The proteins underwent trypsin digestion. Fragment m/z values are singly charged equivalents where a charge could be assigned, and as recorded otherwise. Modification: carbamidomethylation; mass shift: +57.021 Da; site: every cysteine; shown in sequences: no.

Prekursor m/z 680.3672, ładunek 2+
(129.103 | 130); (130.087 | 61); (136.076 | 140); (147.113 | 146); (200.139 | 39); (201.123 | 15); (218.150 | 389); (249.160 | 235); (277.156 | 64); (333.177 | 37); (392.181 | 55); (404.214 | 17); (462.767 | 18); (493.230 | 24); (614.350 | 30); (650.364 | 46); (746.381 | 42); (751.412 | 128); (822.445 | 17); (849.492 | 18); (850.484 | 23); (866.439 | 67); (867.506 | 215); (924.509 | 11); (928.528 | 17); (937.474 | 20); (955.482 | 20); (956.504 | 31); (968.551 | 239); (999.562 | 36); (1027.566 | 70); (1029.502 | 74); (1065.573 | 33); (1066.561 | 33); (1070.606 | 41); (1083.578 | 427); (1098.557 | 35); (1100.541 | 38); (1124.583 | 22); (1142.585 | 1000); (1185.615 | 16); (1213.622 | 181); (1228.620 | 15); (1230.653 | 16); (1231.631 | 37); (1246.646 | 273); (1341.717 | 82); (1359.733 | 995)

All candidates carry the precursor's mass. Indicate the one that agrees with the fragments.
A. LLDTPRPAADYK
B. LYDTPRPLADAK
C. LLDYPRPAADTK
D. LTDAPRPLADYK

Answer: B (LYDTPRPLADAK). b and y ions with a match: 3 for A, 16 for B, 3 for C and 4 for D.

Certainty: confident
Annotation:
ion	m/z
y1	147.113
y2	218.150
y3	333.177
y4	404.214
y6	614.350
y8	867.506
y9	968.551
y10	1083.578
y11	1246.646
b2	277.156
b3	392.181
b4	493.230
b6	746.381
b9	1027.566
b10	1142.585
b11	1213.622
y1-H2O	129.103
y1-NH3	130.087
y2-H2O	200.139
y2-NH3	201.123
y8-H2O	849.492
y8-NH3	850.484
y10-H2O	1065.573
y10-NH3	1066.561
y11-H2O	1228.620
b10-H2O	1124.583
a2	249.160
a9	999.562
prec	1359.733
int. PRPLAD	650.364
Imm-Y	136.076